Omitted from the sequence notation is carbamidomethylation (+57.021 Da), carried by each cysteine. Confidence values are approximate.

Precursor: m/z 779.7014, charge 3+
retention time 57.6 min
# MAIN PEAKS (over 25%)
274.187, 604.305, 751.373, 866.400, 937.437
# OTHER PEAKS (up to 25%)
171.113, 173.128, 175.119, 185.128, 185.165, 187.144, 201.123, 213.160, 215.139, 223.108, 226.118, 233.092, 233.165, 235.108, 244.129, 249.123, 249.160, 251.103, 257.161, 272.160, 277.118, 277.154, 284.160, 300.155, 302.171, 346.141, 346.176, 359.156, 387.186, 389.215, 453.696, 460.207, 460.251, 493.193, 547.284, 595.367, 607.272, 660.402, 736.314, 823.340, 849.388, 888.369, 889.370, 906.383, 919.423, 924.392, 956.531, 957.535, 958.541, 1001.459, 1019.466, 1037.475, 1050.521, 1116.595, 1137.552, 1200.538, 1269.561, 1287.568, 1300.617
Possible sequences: {"DKDTFESTIYSLADFGSADVR": "confident, 99%"}
Mods: none
Monoisotopic mass: 2336.0808 Da
Precursor mass error: +0.7 ppm
Explained intensity: 89%
Bonds covered: 19 of 20
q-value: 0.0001
Protein match: ATPase AAA-type core domain-containing protein (Cthe_2132, A3DHA8)
Location: 378-398
Taxon: Acetivibrio thermocellus
Order taken from the database: D1-K2
Peak identities:
ion	m/z
y1	175.12
y2	274.19
y3	389.22
y4	460.25
y5	547.28
y6	604.31
y7	751.37
y8	866.40
y9	937.44
y10	1050.52
y11	1137.55
y12	1300.62
b2	244.13
b3	359.16
b4	460.21
b5	607.27
b6	736.31
b7	823.34
b8	924.39
b9	1037.48
b10	1200.54
b11	1287.57
y2-17	257.16
y9-18	919.42
b2-18	226.12
b8-18	906.38
b8-18(2+)	453.70
b9-18	1019.47
b11-18	1269.56
internal-SL-28	173.13
internal-LA	185.13
internal-TI-28	187.14
internal-SL	201.12
internal-TI	215.14
internal-YS-28	223.11
internal-YS-18	233.09
internal-TF	249.12
internal-IY-28	249.16
internal-YS	251.10
internal-SLA	272.16
internal-FE	277.12
internal-IY	277.15
internal-STI-18	284.16
internal-LAD	300.16
internal-STI	302.17
internal-SLAD	387.19
internal-DTFE	493.19

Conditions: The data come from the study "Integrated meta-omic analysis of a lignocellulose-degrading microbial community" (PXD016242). The sample: organism: SEM1b microbial consortium (Ruminiclostridium thermocellum, Coprothermobacter proteolyticus, Methanothermobacter thermautotrophicus and others); material: cells from culture; medium: spruce cellulose medium; time: 23 h. Peptides were generated by digestion with trypsin. Instrument and fragmentation method: Q Exactive, HCD.